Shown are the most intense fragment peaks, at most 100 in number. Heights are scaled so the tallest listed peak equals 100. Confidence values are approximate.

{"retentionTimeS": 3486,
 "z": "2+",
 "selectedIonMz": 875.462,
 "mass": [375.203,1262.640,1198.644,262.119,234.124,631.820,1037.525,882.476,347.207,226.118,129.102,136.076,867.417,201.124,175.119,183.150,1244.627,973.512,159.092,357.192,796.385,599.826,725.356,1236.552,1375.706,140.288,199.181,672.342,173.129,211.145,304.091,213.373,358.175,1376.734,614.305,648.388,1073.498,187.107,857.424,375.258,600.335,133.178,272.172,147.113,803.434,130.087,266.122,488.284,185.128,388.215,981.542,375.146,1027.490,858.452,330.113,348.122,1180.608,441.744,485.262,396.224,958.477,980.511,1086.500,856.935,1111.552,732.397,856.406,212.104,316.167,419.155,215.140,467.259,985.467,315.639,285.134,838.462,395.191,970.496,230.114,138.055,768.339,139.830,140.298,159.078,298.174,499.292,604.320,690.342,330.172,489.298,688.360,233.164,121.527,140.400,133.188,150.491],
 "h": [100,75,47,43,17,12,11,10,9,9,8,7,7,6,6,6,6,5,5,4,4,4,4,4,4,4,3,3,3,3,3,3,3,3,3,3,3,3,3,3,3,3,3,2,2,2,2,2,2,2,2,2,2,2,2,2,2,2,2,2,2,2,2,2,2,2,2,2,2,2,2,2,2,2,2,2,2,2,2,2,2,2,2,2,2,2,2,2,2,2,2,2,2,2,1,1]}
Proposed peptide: NFLIPQGLAAM[+15.9949]ATTSAK (confident, 99%)
Mods: oxidation on M11
Elemental formula: C77H128N20O24S
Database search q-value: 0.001
Measured neutral mass: 1748.909 Da
Residues whose order the peaks leave open: N1-F2, P5-Q6, M11-A16
Ions assigned: 129.102 [y1-H2O], 130.087 [y1-NH3], 147.113 [y1], 159.078 [internal SA], 183.150 [internal IP-CO], 185.128 [internal LA], 201.124 [y2-NH3], 211.145 [internal IP], 226.118 [internal PQ], 234.124 [a2], 262.119 [b2], 347.207 [a3], 357.192 [b3-H2O], 358.175 [b3-NH3], 375.203 [b3], 388.215 [y4-H2O], 396.224 [internal IPQG], 467.259 [internal PQGLA], 488.284 [b4], 599.826 [y13-CH4SO++], 631.820 [y13++], 688.360 [y14++], 725.356 [y7], 796.385 [y8], 867.417 [y9], 980.511 [y10], 1037.525 [y11], 1198.644 [y13-CH4SO], 1244.627 [y13-H2O], 1262.640 [y13], 1375.706 [y14]

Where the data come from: Organism: Maribacter sp. MAR_2009_72. The sample: strain: MAR_2009_72 (DSM 29384); material: cells; medium: HaHa_100V with 0.3 g/L casamino acids; treatment: galactose; dose: 2 g/L; time: harvest at OD600 0.25. The protease used was trypsin. Spectra from Q Exactive HF, fragmentation method HCD.